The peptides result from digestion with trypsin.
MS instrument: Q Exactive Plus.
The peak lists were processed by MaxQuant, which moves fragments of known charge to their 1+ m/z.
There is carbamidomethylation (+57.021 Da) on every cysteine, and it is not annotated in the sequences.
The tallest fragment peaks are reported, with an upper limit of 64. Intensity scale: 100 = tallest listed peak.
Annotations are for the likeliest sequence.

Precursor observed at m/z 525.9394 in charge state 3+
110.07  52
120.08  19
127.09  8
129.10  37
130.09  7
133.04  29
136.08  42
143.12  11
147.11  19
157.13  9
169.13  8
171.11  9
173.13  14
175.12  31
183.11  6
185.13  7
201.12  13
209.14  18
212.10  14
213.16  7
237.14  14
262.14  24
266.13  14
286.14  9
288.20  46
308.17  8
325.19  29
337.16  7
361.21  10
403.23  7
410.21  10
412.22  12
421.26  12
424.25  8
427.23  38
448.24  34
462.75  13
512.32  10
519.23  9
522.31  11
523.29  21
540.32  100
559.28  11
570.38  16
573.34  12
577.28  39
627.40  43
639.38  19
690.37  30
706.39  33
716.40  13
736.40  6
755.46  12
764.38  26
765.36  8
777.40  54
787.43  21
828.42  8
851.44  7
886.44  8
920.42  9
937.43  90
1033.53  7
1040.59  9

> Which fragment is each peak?
147.11 y1 +K | 262.14 y2 +D | 361.21 y3 +V | 448.24 y4 +S | 577.28 y5 +E | 690.37 y6 +L | 777.40 y7 +S | 937.43 y8 +C | 427.23 b4 | 540.32 b5 +I | 639.38 b6 +V | 886.44 b8 +CS | 129.10 y1-H2O | 130.09 y1-NH3 | 559.28 y5-H2O | 410.21 b4-NH3 | 522.31 b5-H2O | 523.29 b5-NH3 | 512.32 a5 | 173.13 int(SL-CO) | 183.11 int(SL-H2O) | 201.12 int(SL) | 212.10 int(PN) | 213.16 int(IV) | 325.19 int(PNI) | 412.22 int(SPNI) | 424.25 int(PNIV) | 133.04 imm C(cam)

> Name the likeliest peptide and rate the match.
KSPNIVCSLESVDK
Confidence: almost certain
Next best: none close

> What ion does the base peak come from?
Identity of m/z 540.32: b5 - the first 5 residues (KSPNI), charge 1+.

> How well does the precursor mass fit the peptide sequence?
The calculated m/z comes out at 525.9397, for an error of -0.7 ppm.